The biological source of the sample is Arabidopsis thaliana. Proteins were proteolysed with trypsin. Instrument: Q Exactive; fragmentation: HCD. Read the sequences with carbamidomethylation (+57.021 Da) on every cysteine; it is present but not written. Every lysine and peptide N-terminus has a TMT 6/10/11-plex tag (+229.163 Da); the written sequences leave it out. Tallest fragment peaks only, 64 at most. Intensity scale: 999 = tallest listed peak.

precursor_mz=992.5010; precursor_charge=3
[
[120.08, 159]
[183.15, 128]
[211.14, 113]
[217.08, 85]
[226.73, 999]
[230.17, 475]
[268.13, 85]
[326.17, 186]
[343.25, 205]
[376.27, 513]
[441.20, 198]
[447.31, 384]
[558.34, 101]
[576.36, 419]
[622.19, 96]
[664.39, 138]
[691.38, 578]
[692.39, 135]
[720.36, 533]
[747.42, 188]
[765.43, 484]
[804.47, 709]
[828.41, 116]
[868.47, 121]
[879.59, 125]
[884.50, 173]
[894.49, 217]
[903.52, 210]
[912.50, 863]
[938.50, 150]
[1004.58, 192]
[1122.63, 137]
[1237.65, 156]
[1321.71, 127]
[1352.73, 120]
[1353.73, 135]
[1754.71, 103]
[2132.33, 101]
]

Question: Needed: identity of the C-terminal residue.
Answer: K, lysine.

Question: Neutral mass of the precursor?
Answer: Take the m/z, subtract 1.00728, multiply what remains by 3, and you get 2974.481 Da.

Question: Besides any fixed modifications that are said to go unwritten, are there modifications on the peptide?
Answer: No, none to report.

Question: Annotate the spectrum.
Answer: 120.08 -> imm. F | 183.15 -> internal PL-CO | 211.14 -> internal PL | 217.08 -> internal TD | 230.17 -> intact tag | 326.17 -> internal PLD | 343.25 -> b1+ | 376.27 -> y1+ | 441.20 -> internal PLDD | 447.31 -> y2+ | 558.34 -> y3-H2O+ | 576.36 -> y3+ | 664.39 -> b4+ | 691.38 -> y4+ | 747.42 -> b5-H2O+ | 765.43 -> b5+ | 804.47 -> y5+ | 884.50 -> a6+ | 894.49 -> b6-H2O+ | 903.52 -> y6+ | 912.50 -> b6+ | 1004.58 -> y7+ | 1122.63 -> b8+ | 1237.65 -> b9+ | 1321.71 -> y10+

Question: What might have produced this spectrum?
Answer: {"LFSSTFPLDDSNTDTTTVLDEAK": "99%"}

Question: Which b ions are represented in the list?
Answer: b1, b4, b5, b6, b8 and b9.

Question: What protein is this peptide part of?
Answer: Uncharacterized protein (AXX17_At3g53910, A0A178VMJ3), residues 141 to 163.